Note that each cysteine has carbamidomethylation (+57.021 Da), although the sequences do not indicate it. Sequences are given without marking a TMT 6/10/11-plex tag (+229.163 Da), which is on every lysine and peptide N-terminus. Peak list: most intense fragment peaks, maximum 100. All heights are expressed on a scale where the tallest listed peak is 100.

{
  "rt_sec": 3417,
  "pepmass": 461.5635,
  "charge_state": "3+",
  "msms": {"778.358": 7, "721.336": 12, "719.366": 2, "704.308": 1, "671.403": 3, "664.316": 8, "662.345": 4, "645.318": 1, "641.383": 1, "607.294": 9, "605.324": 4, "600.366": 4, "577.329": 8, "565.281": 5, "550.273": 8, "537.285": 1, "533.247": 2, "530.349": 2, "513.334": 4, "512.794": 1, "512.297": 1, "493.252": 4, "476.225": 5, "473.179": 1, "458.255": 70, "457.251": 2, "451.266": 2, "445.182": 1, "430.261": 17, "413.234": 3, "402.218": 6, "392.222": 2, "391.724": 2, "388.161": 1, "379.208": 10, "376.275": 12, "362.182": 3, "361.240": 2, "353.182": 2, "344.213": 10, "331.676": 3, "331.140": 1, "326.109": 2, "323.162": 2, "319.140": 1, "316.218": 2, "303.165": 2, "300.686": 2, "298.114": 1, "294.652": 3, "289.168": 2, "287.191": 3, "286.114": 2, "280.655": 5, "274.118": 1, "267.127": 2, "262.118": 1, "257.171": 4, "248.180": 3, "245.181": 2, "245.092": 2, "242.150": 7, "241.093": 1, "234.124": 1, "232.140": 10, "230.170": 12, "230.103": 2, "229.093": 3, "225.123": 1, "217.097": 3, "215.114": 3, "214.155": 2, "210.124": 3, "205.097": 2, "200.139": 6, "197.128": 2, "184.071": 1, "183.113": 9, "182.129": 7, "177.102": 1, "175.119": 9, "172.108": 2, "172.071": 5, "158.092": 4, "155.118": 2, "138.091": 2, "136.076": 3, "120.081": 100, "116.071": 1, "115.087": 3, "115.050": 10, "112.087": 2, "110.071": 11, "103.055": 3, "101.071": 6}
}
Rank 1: GGNFGGGGGNFGR
Confidence: confident
Matched intensity: 68% | Backbone bonds with an ion: 12 of 12 | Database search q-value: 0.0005 | Taxon: Mus musculus | Neutral mass: 1381.669 Da
Fragment annotation: 175.119 y1, 232.140 y2, 379.208 y3, 493.252 y4, 550.273 y5, 607.294 y6, 664.316 y7, 721.336 y8, 778.358 y9, 287.191 b1, 344.213 b2, 458.255 b3, 605.324 b4, 662.345 b5, 719.366 b6, 158.092 y1-NH3, 215.114 y2-NH3, 362.182 y3-NH3, 476.225 y4-NH3, 533.247 y5-NH3, 267.127 y5-NH3^2, 704.308 y8-NH3, 645.318 b5-NH3, 316.218 a2, 430.261 a3, 577.329 a4, 115.050 internal GG, 172.071 internal GN, 177.102 internal FG-CO, 205.097 internal FG, 229.093 internal GGN, 234.124 internal NF-CO, 262.118 internal NF, 286.114 internal GGGN, 319.140 internal GNF, 112.087 imm. R-NH3, 120.081 imm. F, 230.170 cleaved tag

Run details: The sample analysed here came from Mus musculus. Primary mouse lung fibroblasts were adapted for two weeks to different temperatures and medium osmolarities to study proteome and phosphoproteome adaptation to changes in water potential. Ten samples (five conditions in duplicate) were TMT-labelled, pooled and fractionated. Sample conditions: material: primary lung fibroblasts; tmt channels: control, hypoosmotic, hyperosmotic, low temperature, high temperature (duplicates) mixed in one run. The protein sample was treated with trypsin for digestion. The fragmentation method was HCD, and the measurements were made on Q Exactive.